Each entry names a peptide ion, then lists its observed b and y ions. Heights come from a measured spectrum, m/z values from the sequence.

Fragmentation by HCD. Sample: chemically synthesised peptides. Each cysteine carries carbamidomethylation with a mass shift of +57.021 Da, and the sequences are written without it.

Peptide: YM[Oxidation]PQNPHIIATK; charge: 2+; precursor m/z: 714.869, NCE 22
147.1128|10 [y1]
248.1605|30 [y2]
311.1060|589 [b2]
319.1976|60 [y3]
432.2816|50 [y4]
536.2173|30 [b4]
545.3657|10 [y5]
559.8195|999 [y10^2]
633.3372|60 [y11^2]
641.8161|10 [b11^2]
650.2603|50 [b5]
779.4774|120 [y7]
893.5203|60 [y8]
997.4560|30 [b8]
1110.5400|40 [b9]
1118.6317|819 [y10]
1181.5771|20 [b10]

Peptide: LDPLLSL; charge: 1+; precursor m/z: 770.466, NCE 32
219.1339|110 [y2]
229.1183|50 [b2]
326.1711|999 [b3]
332.2180|140 [y3]
439.2551|719 [b4]
542.3548|599 [y5]
552.3392|509 [b5]
639.3712|190 [b6]

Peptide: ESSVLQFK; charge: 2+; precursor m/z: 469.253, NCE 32
147.1128|130 [y1]
217.0819|40 [b2]
294.1812|569 [y2]
317.6998|20 [y5^2]
422.2398|230 [y3]
535.3239|999 [y4]
634.3923|200 [y5]
721.4243|270 [y6]
808.4564|90 [y7]

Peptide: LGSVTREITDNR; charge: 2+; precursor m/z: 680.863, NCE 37
171.1128|70 [b2]
175.1190|190 [y1]
258.1448|110 [b3]
289.1619|999 [y2]
404.1888|20 [y3]
502.7596|20 [y8^2]
505.2365|50 [y4]
552.2938|20 [y9^2]
614.3621|40 [b6]
618.3206|50 [y5]
743.4046|60 [b7]
747.3632|80 [y6]
856.4887|30 [b8]
1072.5634|649 [b10]
1186.6062|40 [b11]

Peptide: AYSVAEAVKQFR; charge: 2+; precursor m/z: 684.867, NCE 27
175.1190|70 [y1]
235.1077|280 [b2]
322.1397|370 [b3]
322.1874|110 [y2]
421.2082|90 [b4]
439.2481|60 [y7^2]
450.2459|220 [y3]
474.7667|320 [y8^2]
492.2453|70 [b5]
524.3009|330 [y9^2]
567.8170|999 [y10^2]
578.3409|380 [y4]
621.2878|50 [b6]
649.3486|210 [y11^2]
677.4093|340 [y5]
692.3250|90 [b7]
748.4464|529 [y6]
791.3934|40 [b8]
877.4890|569 [y7]
948.5261|919 [y8]
1047.5946|180 [y9]
1134.6266|340 [y10]
1194.6154|30 [b11]

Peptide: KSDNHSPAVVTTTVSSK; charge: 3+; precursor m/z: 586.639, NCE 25
147.1128|30 [y1]
234.1448|30 [y2]
291.6352|50 [b5^2]
321.1768|70 [y3]
331.1612|20 [b3]
335.1512|220 [b6^2]
362.1978|40 [y7^2]
383.6776|30 [b7^2]
411.7320|70 [y8^2]
419.1961|440 [b8^2]
420.2453|40 [y4]
461.2662|20 [y9^2]
468.7303|999 [b9^2]
518.2645|649 [b10^2]
521.2930|120 [y5]
545.3112|490 [y11^2]
568.7884|220 [b11^2]
582.2631|90 [b5]
588.8271|60 [y12^2]
619.3122|40 [b12^2]
622.3406|310 [y6]
669.2951|270 [b6]
669.8361|10 [b13^2]
714.3781|20 [y14^2]
723.3883|749 [y7]
762.8863|20 [b15^2]
771.8915|10 [y15^2]
806.4023|40 [b16^2]
815.4076|150 [y16^2]
822.4567|460 [y8]
837.3849|90 [b8]
921.5251|150 [y9]
936.4534|140 [b9]
992.5623|50 [y10]
1035.5217|40 [b10]
1089.6150|120 [y11]
1176.6471|10 [y12]

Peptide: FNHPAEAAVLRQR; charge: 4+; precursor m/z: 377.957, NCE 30
175.1190|70 [y1]
286.6850|20 [y4^2]
303.1775|30 [y2]
336.2192|50 [y5^2]
370.8841|70 [y10^3]
371.7378|120 [y6^2]
399.1775|70 [b3]
407.2563|270 [y7^2]
416.5704|30 [y11^3]
454.5847|20 [y12^3]
471.7776|190 [y8^2]
507.2962|240 [y9^2]
555.8226|999 [y10^2]
567.2674|10 [b5]
572.3627|30 [y4]